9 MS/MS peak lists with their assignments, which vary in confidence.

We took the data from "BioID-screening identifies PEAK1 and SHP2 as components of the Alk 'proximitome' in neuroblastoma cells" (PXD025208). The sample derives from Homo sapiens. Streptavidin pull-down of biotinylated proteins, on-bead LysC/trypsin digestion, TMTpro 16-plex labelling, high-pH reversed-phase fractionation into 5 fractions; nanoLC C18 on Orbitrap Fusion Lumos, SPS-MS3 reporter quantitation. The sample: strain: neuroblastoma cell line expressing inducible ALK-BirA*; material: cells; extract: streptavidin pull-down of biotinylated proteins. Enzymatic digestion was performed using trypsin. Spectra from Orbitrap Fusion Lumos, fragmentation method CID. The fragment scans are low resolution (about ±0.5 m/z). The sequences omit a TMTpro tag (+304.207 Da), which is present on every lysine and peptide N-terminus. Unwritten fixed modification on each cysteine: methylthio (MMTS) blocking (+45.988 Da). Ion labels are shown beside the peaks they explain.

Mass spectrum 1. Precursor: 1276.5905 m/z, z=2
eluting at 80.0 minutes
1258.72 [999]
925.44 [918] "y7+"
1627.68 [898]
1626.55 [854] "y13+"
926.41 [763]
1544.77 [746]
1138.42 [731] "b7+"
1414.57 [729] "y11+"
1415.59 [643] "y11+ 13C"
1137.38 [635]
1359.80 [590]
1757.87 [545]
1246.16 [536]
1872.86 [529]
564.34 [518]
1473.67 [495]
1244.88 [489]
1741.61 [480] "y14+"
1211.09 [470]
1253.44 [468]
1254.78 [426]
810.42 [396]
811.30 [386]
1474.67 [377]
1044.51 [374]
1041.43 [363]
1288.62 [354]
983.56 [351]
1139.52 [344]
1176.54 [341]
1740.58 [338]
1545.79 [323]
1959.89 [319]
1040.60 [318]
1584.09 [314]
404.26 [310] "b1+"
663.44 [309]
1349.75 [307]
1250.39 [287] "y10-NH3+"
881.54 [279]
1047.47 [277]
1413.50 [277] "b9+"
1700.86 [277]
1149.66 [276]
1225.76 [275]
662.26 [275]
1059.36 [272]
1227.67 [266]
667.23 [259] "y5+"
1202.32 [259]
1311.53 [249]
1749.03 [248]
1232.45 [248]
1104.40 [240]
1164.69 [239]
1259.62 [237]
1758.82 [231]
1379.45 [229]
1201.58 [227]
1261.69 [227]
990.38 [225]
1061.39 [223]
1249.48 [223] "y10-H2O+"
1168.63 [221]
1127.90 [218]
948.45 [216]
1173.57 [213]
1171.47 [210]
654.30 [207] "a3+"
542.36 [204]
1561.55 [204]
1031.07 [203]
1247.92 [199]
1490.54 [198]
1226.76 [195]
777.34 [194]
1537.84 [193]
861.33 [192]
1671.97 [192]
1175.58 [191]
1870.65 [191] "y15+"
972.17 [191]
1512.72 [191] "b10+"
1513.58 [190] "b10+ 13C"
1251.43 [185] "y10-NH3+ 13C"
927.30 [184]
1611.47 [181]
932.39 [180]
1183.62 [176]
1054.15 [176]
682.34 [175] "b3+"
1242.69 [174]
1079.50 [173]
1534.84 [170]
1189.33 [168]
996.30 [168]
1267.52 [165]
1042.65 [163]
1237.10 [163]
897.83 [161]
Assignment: VMFEN[Deamidated]PDFQVDEESEEFR
Certainty: probable, 90%
Other possibilities: none in contention
Modifications: deamidation on N5
Taxon: Homo sapiens

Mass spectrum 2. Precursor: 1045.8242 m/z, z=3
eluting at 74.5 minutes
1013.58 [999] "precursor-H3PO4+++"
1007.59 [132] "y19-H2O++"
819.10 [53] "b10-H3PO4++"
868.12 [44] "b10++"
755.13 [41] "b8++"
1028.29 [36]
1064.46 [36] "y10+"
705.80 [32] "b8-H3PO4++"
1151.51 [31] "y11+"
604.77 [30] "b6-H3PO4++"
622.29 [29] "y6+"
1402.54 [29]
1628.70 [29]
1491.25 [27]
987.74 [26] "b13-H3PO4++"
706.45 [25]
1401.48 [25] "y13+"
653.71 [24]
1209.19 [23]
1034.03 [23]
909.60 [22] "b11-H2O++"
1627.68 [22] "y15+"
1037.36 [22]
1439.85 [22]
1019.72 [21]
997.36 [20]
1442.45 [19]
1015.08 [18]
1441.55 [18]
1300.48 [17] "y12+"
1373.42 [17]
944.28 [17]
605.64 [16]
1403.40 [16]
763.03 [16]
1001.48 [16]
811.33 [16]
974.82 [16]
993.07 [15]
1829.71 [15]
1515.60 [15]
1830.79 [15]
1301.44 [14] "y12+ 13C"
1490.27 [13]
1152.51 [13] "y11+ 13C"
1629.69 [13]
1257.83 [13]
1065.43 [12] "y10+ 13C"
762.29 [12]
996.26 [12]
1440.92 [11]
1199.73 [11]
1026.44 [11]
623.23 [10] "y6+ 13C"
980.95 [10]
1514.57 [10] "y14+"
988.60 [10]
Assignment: S[Phospho]LSKSDSDLLTCSPTEDATMGSR
Certainty: uncertain, 40%
Other possibilities: SLS[Phospho]KSDSDLLTCSPTEDATMGSR, outside chance, 20%; SLSKS[Phospho]DSDLLTCSPTEDATMGSR, outside chance, 20%
Taxon: Homo sapiens

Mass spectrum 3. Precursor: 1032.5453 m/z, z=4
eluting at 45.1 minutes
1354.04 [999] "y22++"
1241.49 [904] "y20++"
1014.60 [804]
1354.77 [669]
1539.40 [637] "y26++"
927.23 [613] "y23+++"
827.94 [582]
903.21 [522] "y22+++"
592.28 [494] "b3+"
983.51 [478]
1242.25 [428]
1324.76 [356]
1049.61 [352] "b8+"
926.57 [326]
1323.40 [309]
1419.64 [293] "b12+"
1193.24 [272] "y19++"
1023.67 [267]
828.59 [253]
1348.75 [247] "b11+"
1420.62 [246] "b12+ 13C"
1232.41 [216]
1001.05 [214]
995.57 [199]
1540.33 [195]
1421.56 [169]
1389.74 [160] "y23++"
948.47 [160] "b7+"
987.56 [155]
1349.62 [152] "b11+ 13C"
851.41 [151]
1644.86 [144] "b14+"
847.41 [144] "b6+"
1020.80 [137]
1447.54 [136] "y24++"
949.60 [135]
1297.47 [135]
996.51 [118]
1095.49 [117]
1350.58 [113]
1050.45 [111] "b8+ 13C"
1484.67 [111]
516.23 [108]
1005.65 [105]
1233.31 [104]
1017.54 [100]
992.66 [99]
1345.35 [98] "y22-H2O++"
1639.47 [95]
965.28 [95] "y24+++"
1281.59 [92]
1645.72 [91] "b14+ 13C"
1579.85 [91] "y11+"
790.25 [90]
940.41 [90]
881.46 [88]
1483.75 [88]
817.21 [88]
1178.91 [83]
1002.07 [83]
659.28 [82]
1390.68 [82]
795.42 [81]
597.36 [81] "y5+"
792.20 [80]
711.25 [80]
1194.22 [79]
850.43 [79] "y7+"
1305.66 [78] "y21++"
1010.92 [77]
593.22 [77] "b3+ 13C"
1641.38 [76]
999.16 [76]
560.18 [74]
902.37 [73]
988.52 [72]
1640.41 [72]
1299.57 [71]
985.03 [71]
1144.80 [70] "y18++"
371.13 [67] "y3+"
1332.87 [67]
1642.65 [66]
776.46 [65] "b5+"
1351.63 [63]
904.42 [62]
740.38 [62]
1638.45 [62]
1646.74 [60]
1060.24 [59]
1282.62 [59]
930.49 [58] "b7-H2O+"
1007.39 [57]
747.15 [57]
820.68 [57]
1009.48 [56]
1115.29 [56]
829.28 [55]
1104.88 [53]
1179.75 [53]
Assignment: SAEPSATTPSDAPQPPAPQPAQ[Deamidated]DKAPEPRPEPVR at M+1
Certainty: uncertain, 60%
Other possibilities: SAEPSATTPSDAPQPPAPQ[Deamidated]PAQDKAPEPRPEPVR at M+1, outside chance, 20%; SAEPSATTPSDAPQPPAPQPAQDKAPEPRPEPVR at M+2, outside chance, 10%
Taxon: Homo sapiens

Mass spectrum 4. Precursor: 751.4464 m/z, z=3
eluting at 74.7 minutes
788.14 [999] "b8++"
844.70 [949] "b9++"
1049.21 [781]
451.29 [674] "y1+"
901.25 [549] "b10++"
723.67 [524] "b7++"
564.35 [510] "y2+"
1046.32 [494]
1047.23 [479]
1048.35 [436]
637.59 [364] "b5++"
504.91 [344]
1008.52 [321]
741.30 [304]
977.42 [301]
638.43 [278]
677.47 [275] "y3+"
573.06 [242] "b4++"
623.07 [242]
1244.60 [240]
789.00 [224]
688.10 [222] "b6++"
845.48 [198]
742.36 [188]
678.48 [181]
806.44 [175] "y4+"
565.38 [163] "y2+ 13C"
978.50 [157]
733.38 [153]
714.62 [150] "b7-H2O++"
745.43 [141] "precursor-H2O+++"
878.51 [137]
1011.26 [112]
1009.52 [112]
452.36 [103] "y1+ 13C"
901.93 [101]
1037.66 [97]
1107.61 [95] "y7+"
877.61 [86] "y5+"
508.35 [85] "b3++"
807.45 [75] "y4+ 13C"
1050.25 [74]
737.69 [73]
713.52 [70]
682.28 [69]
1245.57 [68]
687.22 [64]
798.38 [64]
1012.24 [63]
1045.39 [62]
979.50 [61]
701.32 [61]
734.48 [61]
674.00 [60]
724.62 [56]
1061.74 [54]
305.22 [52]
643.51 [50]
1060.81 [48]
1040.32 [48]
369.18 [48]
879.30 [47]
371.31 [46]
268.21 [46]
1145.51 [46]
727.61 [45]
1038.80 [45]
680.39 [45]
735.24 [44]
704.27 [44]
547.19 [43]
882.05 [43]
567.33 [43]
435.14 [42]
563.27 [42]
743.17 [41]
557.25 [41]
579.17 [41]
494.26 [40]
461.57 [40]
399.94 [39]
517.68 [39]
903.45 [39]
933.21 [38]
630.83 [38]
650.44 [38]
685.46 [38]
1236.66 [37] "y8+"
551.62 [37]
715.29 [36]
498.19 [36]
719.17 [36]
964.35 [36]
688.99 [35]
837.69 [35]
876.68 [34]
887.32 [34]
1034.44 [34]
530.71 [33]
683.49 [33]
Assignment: KMFEETAELLK at M+1
Certainty: secure, 99%
Other possibilities: none in contention
Modifications: only the fixed ones
Taxon: Homo sapiens

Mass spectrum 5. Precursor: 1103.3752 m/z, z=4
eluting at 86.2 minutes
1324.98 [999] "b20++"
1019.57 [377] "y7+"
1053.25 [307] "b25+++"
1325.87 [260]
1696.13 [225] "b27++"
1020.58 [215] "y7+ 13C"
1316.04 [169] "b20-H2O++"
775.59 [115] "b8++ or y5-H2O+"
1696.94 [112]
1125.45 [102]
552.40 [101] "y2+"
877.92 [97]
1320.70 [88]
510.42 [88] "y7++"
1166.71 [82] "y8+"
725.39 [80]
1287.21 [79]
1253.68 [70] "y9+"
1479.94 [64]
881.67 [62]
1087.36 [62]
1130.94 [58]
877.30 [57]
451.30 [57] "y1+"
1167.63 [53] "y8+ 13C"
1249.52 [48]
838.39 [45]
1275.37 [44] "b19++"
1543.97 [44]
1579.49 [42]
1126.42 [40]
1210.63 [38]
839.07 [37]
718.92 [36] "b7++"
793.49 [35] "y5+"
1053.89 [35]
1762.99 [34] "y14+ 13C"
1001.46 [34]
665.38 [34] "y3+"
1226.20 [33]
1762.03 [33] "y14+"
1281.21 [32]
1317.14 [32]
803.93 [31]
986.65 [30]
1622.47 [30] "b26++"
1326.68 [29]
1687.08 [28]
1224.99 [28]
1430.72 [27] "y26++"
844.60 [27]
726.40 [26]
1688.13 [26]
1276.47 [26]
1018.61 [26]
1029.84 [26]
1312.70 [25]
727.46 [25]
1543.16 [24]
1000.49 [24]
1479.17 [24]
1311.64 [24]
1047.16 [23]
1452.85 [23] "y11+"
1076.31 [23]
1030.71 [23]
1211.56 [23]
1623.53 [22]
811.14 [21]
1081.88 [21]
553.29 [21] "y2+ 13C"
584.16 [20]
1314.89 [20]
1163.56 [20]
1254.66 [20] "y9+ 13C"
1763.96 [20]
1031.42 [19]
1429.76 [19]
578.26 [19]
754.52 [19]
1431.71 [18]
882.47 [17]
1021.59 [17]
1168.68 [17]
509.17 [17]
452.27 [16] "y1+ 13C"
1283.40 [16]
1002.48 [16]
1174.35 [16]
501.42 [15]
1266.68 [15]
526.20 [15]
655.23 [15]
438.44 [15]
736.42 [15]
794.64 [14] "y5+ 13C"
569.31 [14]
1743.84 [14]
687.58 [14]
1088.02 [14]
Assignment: IKQESNQIGPEGGILSSTTVPLVQASFPEGALTK at M+1
Certainty: probable, 90%
Other possibilities: none in contention
Modifications: only the fixed ones
Taxon: Homo sapiens

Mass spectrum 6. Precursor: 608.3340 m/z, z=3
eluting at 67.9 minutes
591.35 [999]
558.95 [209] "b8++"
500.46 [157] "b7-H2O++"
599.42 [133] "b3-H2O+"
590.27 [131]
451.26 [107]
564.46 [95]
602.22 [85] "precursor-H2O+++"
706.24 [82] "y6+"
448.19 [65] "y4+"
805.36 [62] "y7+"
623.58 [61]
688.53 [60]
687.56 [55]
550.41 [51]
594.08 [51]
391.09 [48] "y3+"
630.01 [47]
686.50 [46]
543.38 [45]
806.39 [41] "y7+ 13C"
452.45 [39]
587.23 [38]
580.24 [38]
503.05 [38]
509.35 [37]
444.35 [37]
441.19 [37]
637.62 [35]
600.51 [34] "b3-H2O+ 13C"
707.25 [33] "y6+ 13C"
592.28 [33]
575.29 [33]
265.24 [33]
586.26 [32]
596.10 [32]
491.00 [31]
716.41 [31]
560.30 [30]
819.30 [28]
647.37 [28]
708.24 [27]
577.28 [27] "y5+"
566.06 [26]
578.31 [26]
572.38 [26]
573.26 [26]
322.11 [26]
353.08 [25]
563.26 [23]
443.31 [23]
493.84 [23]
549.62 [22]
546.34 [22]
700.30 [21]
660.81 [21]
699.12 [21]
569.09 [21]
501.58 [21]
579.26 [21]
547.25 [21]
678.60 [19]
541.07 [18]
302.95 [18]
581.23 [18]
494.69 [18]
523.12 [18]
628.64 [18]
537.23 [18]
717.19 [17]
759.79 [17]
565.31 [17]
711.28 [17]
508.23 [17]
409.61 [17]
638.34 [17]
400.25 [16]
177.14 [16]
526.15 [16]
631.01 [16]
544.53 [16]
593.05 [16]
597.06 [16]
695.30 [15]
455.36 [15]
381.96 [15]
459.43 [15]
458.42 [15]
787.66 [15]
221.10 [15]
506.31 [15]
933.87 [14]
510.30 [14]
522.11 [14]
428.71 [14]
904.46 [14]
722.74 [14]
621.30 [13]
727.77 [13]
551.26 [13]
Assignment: QAISLSLVEEGSER at M+1
Certainty: secure, 99%
Other possibilities: none in contention
Modifications: only the fixed ones
Taxon: Homo sapiens

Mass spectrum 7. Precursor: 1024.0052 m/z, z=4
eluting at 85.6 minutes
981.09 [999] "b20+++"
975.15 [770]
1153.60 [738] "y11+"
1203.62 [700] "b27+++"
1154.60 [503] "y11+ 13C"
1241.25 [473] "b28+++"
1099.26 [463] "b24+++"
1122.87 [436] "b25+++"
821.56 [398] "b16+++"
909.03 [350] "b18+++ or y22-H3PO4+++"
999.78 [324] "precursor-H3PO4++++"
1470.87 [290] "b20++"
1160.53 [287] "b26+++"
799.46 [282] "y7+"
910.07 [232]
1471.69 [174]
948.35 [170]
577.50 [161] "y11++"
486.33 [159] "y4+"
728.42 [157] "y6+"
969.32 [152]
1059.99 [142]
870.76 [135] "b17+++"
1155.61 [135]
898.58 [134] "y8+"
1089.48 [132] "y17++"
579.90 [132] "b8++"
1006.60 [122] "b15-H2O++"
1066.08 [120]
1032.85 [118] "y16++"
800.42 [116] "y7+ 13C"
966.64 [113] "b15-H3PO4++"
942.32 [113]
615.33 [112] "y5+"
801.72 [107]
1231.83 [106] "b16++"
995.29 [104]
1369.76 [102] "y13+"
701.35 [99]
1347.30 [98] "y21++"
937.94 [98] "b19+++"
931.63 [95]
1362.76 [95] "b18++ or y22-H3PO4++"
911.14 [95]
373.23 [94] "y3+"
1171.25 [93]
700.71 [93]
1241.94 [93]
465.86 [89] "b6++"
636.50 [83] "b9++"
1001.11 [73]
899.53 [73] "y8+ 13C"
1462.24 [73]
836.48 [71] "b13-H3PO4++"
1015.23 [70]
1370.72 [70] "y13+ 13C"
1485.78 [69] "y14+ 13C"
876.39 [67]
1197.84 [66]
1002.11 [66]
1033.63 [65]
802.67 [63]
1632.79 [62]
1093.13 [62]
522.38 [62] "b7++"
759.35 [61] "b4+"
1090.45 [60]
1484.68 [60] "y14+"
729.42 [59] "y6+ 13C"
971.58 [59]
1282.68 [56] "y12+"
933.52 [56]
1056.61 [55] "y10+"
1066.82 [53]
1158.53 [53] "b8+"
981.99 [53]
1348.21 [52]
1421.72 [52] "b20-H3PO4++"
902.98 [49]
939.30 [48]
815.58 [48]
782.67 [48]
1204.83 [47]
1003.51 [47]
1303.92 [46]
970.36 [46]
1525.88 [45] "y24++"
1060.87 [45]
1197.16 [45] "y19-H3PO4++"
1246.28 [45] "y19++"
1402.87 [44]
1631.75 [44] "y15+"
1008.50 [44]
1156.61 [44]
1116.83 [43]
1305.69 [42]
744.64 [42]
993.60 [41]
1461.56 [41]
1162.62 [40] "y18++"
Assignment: SHDDGNIDLESDS[Phospho]FLKFDSEPSAVALELPTR
Certainty: probable, 90%
Other possibilities: SHDDGNIDLES[Phospho]DSFLKFDSEPSAVALELPTR, outside chance, 10%
Modifications: phosphorylation on S13
Taxon: Homo sapiens

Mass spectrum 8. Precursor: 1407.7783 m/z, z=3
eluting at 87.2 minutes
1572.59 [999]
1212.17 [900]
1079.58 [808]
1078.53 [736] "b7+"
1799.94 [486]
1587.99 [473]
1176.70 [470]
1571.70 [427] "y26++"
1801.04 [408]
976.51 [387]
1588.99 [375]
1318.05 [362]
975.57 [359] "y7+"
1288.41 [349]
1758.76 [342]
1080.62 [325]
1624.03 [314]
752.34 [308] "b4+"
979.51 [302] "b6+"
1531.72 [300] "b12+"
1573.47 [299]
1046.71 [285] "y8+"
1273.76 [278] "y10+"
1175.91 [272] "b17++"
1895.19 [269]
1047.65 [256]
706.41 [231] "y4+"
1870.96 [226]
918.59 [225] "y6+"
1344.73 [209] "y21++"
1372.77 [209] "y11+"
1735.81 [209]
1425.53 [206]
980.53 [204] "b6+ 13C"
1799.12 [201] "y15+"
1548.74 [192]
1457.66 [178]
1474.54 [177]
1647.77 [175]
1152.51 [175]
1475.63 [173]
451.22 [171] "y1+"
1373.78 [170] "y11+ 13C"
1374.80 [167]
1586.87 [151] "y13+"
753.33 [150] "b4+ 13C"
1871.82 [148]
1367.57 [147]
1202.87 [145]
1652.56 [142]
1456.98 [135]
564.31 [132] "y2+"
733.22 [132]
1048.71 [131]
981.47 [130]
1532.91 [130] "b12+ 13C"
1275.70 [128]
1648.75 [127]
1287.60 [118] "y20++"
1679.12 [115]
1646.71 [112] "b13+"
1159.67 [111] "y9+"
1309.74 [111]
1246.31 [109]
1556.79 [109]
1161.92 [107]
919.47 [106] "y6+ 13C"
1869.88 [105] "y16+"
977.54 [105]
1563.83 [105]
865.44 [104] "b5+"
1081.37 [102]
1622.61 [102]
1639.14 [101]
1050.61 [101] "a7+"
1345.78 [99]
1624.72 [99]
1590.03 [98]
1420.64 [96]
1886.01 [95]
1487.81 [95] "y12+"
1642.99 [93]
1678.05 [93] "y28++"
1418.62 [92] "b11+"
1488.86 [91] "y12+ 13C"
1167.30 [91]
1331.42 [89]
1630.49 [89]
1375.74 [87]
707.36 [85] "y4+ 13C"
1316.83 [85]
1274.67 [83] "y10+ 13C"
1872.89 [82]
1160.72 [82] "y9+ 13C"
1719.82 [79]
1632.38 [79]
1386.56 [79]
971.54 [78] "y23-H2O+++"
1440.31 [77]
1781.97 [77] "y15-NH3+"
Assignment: QGFDLNVPGGEIDASLKAPDVDVNIAGPDAALK at M+2
Certainty: probable, 90%
Other possibilities: QGFDLN[Deamidated]VPGGEIDASLKAPDVDVNIAGPDAALK at M+1, outside chance, 10%
Modifications: only the fixed ones
Taxon: Homo sapiens

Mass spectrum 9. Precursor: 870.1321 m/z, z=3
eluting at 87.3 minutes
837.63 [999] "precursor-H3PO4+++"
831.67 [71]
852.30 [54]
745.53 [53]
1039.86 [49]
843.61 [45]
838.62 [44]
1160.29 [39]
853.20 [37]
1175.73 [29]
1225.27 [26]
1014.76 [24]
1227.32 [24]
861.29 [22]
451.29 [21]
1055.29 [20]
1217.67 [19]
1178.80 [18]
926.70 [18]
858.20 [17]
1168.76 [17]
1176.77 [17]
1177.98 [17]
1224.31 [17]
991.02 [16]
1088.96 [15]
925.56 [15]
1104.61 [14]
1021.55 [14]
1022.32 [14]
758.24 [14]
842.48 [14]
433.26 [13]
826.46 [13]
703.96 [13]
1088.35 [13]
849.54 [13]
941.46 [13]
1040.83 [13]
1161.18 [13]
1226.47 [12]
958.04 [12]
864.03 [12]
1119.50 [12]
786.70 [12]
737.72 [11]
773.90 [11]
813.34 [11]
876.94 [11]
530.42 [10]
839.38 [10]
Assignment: QPVNVFLSSGRPPS[Phospho]VEELLR
Certainty: probable, 90%
Other possibilities: none in contention
Modifications: phosphorylation on S14
Taxon: Homo sapiens